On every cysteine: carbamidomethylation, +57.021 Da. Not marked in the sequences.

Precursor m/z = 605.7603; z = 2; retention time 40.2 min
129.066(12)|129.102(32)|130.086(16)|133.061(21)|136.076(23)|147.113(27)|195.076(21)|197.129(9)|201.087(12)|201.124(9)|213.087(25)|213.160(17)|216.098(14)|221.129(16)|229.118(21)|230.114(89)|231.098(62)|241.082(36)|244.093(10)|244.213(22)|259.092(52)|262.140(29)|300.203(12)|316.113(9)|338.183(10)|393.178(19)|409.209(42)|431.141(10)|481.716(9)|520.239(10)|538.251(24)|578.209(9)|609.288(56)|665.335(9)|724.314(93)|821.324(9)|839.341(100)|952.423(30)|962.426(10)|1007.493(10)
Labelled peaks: 147.113 = y1 +K, 262.140 = y2 +D, 409.209 = y3 +F, 538.251 = y4 +E, 609.288 = y5 +A, 724.314 = y6 +N(deam), 839.341 = y7 +D, 952.423 = y8 +I, 259.092 = b2 +EE, 129.102 = y1-H2O, 130.086 = y1-NH3, 520.239 = y4-H2O, 821.324 = y7-H2O, 241.082 = b2-H2O, 231.098 = a2, 201.087 = int(AE), 201.124 = int(ID-CO), 229.118 = int(ID), 316.113 = int(N(deam)AE), 431.141 = int(DN(deam)AE)
Plausible peptides:
1. EEIDN(deam)AEFDK, 0.99
Modifications: deamidation on N5 | Elemental formula: C51H75N11O23 | Calculated mass: 1209.5037 Da | Intensity explained: 65% | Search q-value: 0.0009

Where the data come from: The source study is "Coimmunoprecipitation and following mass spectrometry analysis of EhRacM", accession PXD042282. The sample was taken from Entamoeba histolytica HM-1:IMSS. Recorded for this sample: strain: HM-1:IMSS; material: trophozoites; genotype: HA-EhRacM overexpression; treatment: DSP crosslinking; medium: BIS medium; extract: anti-HA co-immunoprecipitation eluate. The protease here was trypsin. Acquired on Orbitrap Fusion Lumos.